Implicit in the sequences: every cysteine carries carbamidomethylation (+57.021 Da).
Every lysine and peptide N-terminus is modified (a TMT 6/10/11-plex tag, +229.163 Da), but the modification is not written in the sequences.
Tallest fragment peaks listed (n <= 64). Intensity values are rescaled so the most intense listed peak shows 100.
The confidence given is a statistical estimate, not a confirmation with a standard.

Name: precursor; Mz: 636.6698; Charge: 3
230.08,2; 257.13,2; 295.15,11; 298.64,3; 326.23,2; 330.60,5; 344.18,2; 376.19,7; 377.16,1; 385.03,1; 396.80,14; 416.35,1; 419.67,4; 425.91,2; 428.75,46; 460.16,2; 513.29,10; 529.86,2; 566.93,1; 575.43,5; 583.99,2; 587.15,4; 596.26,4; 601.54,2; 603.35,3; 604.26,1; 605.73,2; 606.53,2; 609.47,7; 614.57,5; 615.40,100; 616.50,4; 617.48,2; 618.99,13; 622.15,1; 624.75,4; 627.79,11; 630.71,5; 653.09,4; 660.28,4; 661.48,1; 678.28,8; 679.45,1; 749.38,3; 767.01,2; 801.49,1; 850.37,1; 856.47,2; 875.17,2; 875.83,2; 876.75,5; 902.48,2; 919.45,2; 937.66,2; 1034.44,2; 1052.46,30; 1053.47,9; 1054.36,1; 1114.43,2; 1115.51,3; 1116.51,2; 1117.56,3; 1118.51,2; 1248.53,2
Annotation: y3(2+) (330.60); y1 (376.19); y1 iso1 (377.16); y5(2+) (428.75); y2 (513.29); y7(2+) (529.86); b9(2+) (575.43); b10(2+) (624.75); p-H2O(3+) (630.71); b4 (678.28); b4 iso1 (679.45); b5 (749.38); b6 (850.37); b7-H2O (919.45); b8-H2O (1034.44); b8 (1052.46); b8 iso1 (1053.47); b10 (1248.53)
Match: SVFDATSDPVM[+15.9949]HK
Estimated probability: 0.99
Alternative assignments: nothing close
Elemental formula: C78[13C]8H136N18[15N]2O26S
Calculated mass: 1906.9864 Da
Precursor mass error: +0.6 ppm
Share of listed intensity explained: 37%
Protein match: 26S proteasome regulatory subunit RPN1 (RPN1, P38764)
Residues: 296-308
Protein's organism: Saccharomyces cerevisiae

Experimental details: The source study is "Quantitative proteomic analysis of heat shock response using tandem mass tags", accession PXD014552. Sample origin: Saccharomyces cerevisiae. Recorded for this sample: run type: fraction series; method: TMT 2-plex, multinotch SPS-MS3, Orbitrap Fusion; fraction: fraction 17. The fragment scans are low resolution (about ±0.5 m/z).